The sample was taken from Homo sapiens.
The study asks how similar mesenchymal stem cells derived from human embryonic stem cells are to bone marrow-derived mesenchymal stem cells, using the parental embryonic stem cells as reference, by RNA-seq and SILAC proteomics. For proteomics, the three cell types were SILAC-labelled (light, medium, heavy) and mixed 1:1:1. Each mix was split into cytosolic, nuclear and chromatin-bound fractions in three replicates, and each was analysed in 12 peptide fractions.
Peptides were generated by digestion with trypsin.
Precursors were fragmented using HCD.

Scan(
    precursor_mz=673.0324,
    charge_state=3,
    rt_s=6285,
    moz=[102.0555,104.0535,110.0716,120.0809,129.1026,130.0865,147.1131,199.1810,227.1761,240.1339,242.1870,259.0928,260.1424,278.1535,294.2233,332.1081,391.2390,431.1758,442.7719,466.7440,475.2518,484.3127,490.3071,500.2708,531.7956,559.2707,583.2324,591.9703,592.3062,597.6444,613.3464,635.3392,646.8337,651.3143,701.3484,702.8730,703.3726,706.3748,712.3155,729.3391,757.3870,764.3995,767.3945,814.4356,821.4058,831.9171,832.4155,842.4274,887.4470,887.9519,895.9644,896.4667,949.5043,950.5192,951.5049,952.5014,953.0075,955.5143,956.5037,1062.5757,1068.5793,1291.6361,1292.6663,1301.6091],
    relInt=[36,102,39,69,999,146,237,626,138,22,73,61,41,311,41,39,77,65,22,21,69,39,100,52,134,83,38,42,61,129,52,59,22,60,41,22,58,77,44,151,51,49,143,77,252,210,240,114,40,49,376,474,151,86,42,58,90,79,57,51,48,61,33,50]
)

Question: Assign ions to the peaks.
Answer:
147.1131: y1 +K
278.1535: y2 +M
391.2390: y3 +I
490.3071: y4 +V
706.3748: y6 +TD
821.4058: y7 +D
949.5043: y8 +K
475.2518: y8^2
1062.5757: y9 +I
531.7956: y9^2
1291.6361: y11 +ND
702.8730: y12^2 +I
767.3945: y13^2 +E
831.9171: y14^2 +E
895.9644: y15^2 +K
597.6444: y15^3
952.5014: y16^2 +I
635.3392: y16^3
227.1761: b2 +II
484.3127: b4 +KE
613.3464: b5 +E
955.5143: b8 +IND
1068.5793: b9 +I
764.3995: b13^2
129.1026: y1-H2O
130.0865: y1-NH3
260.1424: y2-H2O
466.7440: y8-NH3^2
887.4470: y15-NH3^2
199.1810: a2
242.1870: internal-IK
259.0928: internal-EE
332.1081: internal-DTD
431.1758: internal-DTDV
500.2708: internal-IKEE
102.0555: imm(E)
104.0535: imm(M)
832.4155: y14^2 iso1
887.9519: y15-NH3^2 iso1
896.4667: y15^2 iso1
953.0075: y16^2 iso1

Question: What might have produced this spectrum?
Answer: IIKEEINDIKDTDVIMK
Posterior probability: 0.99